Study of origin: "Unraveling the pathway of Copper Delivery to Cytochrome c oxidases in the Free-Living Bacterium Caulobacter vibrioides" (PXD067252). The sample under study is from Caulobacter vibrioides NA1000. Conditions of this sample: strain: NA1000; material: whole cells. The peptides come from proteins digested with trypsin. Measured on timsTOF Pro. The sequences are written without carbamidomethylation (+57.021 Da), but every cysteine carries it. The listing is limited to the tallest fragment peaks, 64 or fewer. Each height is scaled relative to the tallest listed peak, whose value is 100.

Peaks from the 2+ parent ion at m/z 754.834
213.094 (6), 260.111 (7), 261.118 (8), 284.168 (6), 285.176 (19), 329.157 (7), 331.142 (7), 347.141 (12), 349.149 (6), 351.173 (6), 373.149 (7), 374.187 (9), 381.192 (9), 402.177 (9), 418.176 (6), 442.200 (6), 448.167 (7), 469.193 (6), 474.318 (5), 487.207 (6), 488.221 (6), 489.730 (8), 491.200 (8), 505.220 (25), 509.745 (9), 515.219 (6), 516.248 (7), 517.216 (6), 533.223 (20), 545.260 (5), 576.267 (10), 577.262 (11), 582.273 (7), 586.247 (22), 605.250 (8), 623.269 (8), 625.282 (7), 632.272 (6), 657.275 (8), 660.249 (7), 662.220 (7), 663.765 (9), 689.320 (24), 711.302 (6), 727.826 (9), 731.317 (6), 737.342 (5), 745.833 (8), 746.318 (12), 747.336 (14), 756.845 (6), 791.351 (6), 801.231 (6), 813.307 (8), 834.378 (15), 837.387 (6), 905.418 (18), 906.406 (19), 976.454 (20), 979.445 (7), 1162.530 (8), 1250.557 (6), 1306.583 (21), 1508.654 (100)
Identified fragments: b3 260.111, y2 284.168, int. GSW 331.142, b4 347.141, y3-18 381.192, int. AGSW 402.177, b5-18 515.219, b5 533.223, b6-18 586.247, y11(2+) 625.282, b7-18 657.275, y13(2+) 689.320, p-18(2+) 745.833, p-17(2+) 746.318, y6 747.336, y7 834.378, y8 905.418, y9 976.454, y10 1162.530, y12 1306.583
First choice: MAGSWAASGYQDHK
Estimated confidence: almost certain
Modified residues: none
Monoisotopic mass: 1507.6514 Da
Bond coverage: 9 of 13
Protein match: Cobyric acid synthase (cobQ, A0A0H3CBF6)
Protein positions: 94-107
Residues the ladder does not order: G9-D12, H13-K14